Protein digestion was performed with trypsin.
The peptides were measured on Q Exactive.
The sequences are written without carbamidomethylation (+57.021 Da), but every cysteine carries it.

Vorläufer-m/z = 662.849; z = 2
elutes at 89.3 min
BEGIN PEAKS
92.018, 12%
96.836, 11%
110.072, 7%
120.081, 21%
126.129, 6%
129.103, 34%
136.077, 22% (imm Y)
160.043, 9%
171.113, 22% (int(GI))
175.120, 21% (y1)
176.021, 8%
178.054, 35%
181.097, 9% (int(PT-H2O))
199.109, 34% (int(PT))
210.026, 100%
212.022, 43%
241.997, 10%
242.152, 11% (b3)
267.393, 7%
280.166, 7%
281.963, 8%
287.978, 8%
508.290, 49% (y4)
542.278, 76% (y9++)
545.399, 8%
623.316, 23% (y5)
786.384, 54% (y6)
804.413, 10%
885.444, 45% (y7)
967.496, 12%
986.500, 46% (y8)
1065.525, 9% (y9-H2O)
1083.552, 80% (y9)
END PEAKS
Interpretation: GALPTVYDGIYR
Chance of being right: 0.99
Elemental formula: C61H93N15O18
Monoisotopic mass: 1323.6823 Da
Matched intensity: 58%
Bonds covered: 7 of 11
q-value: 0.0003
Measured neutral mass: 1323.683 Da